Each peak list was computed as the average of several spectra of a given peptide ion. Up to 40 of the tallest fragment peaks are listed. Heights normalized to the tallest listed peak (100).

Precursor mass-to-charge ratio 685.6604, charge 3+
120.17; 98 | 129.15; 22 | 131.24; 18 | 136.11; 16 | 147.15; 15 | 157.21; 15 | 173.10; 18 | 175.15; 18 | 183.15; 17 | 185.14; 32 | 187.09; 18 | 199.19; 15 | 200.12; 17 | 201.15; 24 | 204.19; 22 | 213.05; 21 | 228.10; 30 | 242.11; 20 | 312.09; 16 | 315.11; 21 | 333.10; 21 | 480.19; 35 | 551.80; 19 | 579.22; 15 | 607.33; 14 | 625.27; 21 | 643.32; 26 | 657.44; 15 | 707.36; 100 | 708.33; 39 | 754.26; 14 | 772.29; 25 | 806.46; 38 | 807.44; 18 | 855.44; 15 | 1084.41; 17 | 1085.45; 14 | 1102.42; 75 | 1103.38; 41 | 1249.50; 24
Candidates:
1. EERVEETNDFVGAVFEGK (0.99)
Calculated monoisotopic mass: 2053.9593 Da
Interpreted peaks: 120.17 = imm. F | 129.15 = y1-H2O | 147.15 = y1 | 187.09 = y2-NH3 | 204.19 = y2 | 315.11 = y3-H2O | 333.10 = y3 | 480.19 = y4 | 551.80 = b9 2+ | 579.22 = y5 | 625.27 = b10 2+ or b5-H2O | 643.32 = b5 | 707.36 = y7 | 708.33 = y7 iso1 | 754.26 = b6-H2O | 772.29 = b6 | 806.46 = y8 | 807.44 = y8 iso1 | 855.44 = b7-H2O | 1084.41 = b9-H2O | 1085.45 = b9-H2O iso1 | 1102.42 = b9 | 1103.38 = b9 iso1 | 1249.50 = b10

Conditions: Source species: Zea mays. These are HCD spectra. Fragment tolerance: 0.5 m/z.